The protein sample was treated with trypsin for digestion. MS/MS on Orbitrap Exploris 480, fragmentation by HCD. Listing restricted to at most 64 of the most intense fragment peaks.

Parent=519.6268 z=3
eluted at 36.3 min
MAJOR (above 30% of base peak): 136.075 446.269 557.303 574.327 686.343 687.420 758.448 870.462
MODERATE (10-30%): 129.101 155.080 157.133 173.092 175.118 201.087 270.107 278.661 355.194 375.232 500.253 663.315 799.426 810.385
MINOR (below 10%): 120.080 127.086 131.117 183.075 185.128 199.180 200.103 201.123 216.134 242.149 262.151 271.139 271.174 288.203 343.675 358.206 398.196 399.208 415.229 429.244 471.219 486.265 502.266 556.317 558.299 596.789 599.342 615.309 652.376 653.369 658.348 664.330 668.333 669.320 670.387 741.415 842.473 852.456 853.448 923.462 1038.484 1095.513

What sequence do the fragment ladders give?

Given a precursor m/z of 519.6268 and a charge of 3+, the neutral mass equals 1555.859 Da.

y ions in order from the C-terminus, measured from water plus a proton (19.018):
y1 175.118: +156.100 = R
y2 288.203: +113.085 = L/I
y3 375.232: +87.029 = S
y4 446.269: +71.037 = A
y5 574.327: +128.058 = Q
y7 758.448: +184.121 = tentatively A + L/I, order unknown
MH+ minus the last y ion: 798.42 = a gap that this step does not resolve

b ions, from the N-terminus, starting at a proton (1.007):
b2 216.134: +215.127 = tentatively K + S, order unknown
b4 415.229: +199.095 = tentatively A + Q, order unknown
b5 486.265: +71.036 = A
b6 615.309: +129.044 = E
b7 686.343: +71.034 = A
b8 799.426: +113.083 = L/I
b9 870.462: +71.036 = A

b 870.462 plus y 574.327 differs from the neutral mass plus two protons by 113.08 = L/I

What the steps support is {215.127}{199.095}AEALALQASLR; they leave the rest open. I and L are not distinguished.

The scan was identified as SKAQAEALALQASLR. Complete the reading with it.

215.127: SK, 215.127 by calculation
199.095: AQ, 199.096 by calculation
Its calculated mass is 1555.868 Da, and the precursor gives 1555.859.

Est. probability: 0.98
Peak identities:
- internal-AL-CO, 157.13
- internal-AE-CO, 173.09
- y(1), 175.12
- internal-AE-H2O, 183.08
- internal-AL, 185.13
- internal-AQ, 200.10
- internal-AE, 201.09
- internal-SL, 201.12
- b(2), 216.13
- internal-LQ, 242.15
- internal-AQA, 271.14
- y(2)-NH3, 271.17
- y(5)-H2O++, 278.66
- y(2), 288.20
- b(7)++, 343.68
- y(3)-NH3, 358.21
- y(3), 375.23
- b(4)-NH3, 398.20
- b(4), 415.23
- y(4)-NH3, 429.24
- y(4), 446.27
- b(5), 486.27
- y(5)-NH3, 557.30
- y(5), 574.33
- b(6), 615.31
- a(7), 658.35
- b(7)-H2O, 668.33
- b(7)-NH3, 669.32
- y(6)-NH3, 670.39
- b(7), 686.34
- y(7)-NH3, 741.42
- y(7), 758.45
- b(8), 799.43
- a(9), 842.47
- b(9)-H2O, 852.46
- b(9), 870.46